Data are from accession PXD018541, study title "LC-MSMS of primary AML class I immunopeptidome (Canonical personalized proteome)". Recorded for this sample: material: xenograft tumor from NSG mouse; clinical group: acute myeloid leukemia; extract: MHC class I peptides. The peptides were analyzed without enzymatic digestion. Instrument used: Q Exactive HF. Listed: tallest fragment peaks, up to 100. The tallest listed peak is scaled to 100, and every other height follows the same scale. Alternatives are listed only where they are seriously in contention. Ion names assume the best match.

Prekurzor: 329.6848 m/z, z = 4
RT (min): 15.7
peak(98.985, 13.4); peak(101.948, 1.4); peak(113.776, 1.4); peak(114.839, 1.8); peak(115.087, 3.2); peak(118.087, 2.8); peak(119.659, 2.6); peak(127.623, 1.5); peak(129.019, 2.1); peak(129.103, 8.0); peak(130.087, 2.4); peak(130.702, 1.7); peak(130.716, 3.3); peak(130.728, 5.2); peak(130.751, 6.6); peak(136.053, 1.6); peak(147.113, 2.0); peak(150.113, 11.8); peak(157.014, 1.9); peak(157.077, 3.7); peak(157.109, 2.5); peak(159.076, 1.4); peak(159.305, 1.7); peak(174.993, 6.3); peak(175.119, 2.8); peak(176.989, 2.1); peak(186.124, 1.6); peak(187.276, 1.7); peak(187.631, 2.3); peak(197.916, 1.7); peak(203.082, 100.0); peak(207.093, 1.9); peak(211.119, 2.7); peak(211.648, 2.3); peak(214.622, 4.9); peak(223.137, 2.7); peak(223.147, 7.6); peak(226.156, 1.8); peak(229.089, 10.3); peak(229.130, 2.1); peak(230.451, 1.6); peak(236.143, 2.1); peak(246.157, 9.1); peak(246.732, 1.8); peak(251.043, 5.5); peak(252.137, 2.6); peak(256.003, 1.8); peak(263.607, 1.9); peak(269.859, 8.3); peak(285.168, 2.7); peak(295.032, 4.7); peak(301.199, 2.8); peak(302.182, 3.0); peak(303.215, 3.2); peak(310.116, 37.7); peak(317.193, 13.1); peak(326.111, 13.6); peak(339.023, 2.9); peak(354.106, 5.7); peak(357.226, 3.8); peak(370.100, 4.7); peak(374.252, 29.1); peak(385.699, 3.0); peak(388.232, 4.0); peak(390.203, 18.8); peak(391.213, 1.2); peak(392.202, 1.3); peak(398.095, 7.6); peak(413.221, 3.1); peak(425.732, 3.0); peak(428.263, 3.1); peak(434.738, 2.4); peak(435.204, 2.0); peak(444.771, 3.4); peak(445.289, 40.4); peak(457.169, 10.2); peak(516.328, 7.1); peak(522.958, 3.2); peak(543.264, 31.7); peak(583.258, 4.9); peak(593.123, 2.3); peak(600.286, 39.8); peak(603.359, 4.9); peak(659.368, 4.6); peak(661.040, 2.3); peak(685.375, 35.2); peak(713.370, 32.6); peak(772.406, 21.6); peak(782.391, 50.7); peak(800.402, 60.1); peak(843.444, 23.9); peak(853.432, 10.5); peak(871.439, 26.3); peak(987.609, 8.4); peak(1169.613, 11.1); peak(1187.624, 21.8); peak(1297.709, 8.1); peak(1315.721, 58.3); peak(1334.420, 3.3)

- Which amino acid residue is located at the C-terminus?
  Lysine, symbol K.

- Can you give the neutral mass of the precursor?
  From (m/z − 1.00728) × 4 we get 1314.710 Da.

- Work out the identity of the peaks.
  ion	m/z
y1	147.113
y2	303.215
y3	374.252
y3 2+	187.631
y4	445.289
y4 2+	223.147
y5	516.328
y6	603.359
y6 2+	302.182
b2 2+	157.109
b3 2+	214.622
b4	543.264
b5	600.286
b6	713.370
b7	800.402
b8	871.439
b11	1169.613
y1-H2O	129.103
y1-NH3	130.087
y3-NH3	357.226
y4-NH3	428.263
b5-NH3	583.258
b7-H2O	782.391
b8-H2O	853.432
a6	685.375
a7	772.406
a8	843.444
precursor	1315.721

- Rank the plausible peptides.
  {"RRDDGLSAAARK": "confident"}

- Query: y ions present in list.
  y1, y2, y3, y4, y5 and y6.